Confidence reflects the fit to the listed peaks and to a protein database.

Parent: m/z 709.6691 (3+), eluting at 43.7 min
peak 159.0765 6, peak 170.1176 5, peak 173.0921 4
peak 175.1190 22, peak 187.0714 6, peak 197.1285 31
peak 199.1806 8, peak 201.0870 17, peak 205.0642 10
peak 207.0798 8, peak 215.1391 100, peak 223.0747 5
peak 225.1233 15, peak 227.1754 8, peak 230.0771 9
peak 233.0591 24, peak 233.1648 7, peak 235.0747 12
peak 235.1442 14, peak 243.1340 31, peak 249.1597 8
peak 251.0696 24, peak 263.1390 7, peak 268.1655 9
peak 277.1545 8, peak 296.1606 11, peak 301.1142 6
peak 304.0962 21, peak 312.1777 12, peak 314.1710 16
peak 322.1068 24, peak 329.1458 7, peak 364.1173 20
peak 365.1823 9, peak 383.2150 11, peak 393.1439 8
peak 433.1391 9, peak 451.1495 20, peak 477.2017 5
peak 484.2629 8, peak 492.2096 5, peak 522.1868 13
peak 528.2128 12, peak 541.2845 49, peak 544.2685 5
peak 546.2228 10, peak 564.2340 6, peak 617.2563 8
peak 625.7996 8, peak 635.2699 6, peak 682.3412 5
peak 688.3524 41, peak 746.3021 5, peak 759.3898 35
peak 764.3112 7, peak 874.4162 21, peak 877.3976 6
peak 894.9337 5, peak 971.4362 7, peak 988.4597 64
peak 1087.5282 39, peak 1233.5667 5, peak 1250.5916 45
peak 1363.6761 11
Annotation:
159.0765,internal AS
173.0921,internal TA
175.1190,y1
187.0714,internal DA
201.0870,internal AE
207.0798,internal M(diox)A-CO
215.1391,a2
223.0747,internal SM(diox)-CO
225.1233,b2-H2O
230.0771,internal ND
233.0591,internal SM(diox)-H2O
235.0747,internal M(diox)A
235.1442,internal YV-CO
243.1340,b2
249.1597,internal IY-CO
251.0696,internal SM(diox)
263.1390,internal YV
277.1545,internal IY
296.1606,b3-H2O
301.1142,internal NDA
304.0962,internal ASM(diox)-H2O
312.1777,y2
314.1710,b3
322.1068,internal ASM(diox)
329.1458,internal VND
364.1173,internal M(diox)AE
383.2150,y3
393.1439,internal ASM(diox)A
451.1495,internal SM(diox)AE
477.2017,internal M(diox)AEI
484.2629,y4
492.2096,internal YVND
541.2845,y5
544.2685,y10^2
546.2228,b5-H2O
564.2340,b5
617.2563,b6-H2O
625.7996,y11^2
635.2699,b6
682.3412,y12^2
688.3524,y6
746.3021,b7-H2O
759.3898,y7
764.3112,b7
874.4162,y8
877.3976,b8
971.4362,y9-NH3
988.4597,y9
1087.5282,y10
1233.5667,y11-NH3
1250.5916,y11
1363.6761,y12
Top hit: ELASM(diox)AEIYVNDAFGTAHR (good, 90%)
Molecular formula: C91H139N25O32S | Monoisotopic mass: 2125.9739 Da | Precursor error: +5.4 ppm | Explained intensity: 88% | Cleavages seen: 16 of 18 | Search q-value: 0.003 | Protein: Phosphoglycerate kinase (pgk, A3DBQ0) | Position in protein: 137-155 | Observed mass: 2125.985 Da

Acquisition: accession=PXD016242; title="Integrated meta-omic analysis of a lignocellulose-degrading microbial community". The sample: organism: SEM1b microbial consortium (Ruminiclostridium thermocellum, Coprothermobacter proteolyticus, Methanothermobacter thermautotrophicus and others); material: cells from culture; medium: spruce cellulose medium; time: 23 h. Enzyme used for proteolysis: trypsin. The spectra come from Q Exactive, and fragmentation was by HCD.